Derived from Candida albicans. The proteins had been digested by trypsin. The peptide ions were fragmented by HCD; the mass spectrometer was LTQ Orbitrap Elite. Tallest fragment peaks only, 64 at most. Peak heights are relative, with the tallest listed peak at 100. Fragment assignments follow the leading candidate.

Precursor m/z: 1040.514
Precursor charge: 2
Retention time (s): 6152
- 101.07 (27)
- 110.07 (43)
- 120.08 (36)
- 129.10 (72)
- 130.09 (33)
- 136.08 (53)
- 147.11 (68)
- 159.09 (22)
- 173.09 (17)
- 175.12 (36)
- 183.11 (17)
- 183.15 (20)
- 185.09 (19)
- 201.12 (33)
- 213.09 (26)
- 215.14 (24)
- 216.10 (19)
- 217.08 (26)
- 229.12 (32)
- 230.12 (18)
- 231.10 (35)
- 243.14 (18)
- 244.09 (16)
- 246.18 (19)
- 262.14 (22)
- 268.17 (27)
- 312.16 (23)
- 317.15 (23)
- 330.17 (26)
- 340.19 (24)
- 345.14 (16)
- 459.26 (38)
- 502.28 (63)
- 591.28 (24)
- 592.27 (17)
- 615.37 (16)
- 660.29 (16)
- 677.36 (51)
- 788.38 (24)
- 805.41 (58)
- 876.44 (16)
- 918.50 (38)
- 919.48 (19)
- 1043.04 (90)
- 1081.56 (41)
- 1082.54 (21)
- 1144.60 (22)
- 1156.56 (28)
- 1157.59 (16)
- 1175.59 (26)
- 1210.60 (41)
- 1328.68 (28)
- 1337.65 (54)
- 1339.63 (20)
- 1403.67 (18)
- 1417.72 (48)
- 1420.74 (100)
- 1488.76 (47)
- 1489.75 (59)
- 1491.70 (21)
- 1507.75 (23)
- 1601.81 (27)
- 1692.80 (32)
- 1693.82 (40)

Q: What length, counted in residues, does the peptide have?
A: 18 residues in total.

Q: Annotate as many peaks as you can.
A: imm. Q = 101.07, y1-H2O+ = 129.10, y1-NH3+ = 130.09, imm. Y = 136.08, y1+ = 147.11, a2+ = 201.12, b2+ = 229.12, y2+ = 246.18, b3-H2O+ = 312.16, b3+ = 330.17, int(PIE) = 340.19, int(TEN) = 345.14, b6+ = 660.29, y6+ = 677.36, y7-NH3+ = 788.38, y7+ = 805.41, y8+ = 918.50, y9+ = 1081.56, y10+ = 1210.60, b12+ = 1403.67, y12+ = 1420.74, y13-H2O+ = 1489.75, y13+ = 1507.75

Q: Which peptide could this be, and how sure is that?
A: IDTENSPIEYIQSNTEVK
Reliability: 0.99

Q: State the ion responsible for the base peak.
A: Peak m/z 1420.74 -> y12+: the last 12 residues (PIEYIQSNTEVK), charge 1+.